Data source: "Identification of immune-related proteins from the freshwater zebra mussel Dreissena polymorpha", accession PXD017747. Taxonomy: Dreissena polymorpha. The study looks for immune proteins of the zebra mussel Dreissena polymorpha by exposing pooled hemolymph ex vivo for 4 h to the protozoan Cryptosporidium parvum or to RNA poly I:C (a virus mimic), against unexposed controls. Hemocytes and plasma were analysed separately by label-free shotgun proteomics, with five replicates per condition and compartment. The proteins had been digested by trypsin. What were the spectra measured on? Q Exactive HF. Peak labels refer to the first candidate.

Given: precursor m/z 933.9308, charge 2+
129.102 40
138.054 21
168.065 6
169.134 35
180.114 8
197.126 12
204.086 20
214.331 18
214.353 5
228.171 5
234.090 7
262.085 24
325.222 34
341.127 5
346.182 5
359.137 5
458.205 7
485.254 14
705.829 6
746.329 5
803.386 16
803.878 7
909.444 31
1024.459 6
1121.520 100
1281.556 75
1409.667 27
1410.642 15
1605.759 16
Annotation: internal-PV-CO at 169.134, internal-PV at 197.126, internal-VK at 228.171, a2 at 234.090, b2 at 262.085, internal-PVK at 325.222, b3-H2O at 341.127, y3 at 346.182, b3 at 359.137, b4 at 458.205, internal-PVKC(+57.02) at 485.254, b6 at 746.329, y14++ at 803.386, y8 at 909.444, y9 at 1024.459, y10 at 1121.520, y11 at 1281.556, y14 at 1605.759
Top hit: C(+57.02)TPVKC(+57.02)PDASYIENGR, very strong
PTMs: carbamidomethylation on C1 and carbamidomethylation on C6 | Error: +3.8 ppm | Bonds covered: 8 of 15 | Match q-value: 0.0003 | From protein: Sushi, von Willebrand factor type A, EGF and pentraxin domain-containing protein 1 (DPMN_153624, A0A9D4J685) | Protein's organism: Dreissena polymorpha | Precursor neutral mass: 1865.847 Da